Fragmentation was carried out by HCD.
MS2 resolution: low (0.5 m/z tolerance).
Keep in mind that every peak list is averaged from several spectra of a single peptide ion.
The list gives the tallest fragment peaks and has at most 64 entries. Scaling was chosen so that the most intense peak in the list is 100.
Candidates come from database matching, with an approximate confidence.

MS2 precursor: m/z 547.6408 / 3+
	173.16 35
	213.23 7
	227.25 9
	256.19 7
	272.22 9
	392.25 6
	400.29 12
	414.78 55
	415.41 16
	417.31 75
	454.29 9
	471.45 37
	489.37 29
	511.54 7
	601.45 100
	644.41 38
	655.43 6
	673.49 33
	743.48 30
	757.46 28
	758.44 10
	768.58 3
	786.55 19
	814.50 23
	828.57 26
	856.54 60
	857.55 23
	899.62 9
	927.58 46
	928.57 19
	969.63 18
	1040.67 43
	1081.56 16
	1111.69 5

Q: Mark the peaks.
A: 256.19 = b4-H2O^2 | 272.22 = y2-NH3 | 400.29 = y4-NH3 | 417.31 = y4 | 601.45 = y6 | 644.41 = b5 | 655.43 = y7-NH3 | 743.48 = b6 | 768.58 = y8-NH3 | 828.57 = a7 | 856.54 = b7 | 857.55 = b7 iso1 | 969.63 = b8 | 1040.67 = b9

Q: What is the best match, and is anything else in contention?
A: RKEDDVLLAIAAGNR - high, 99%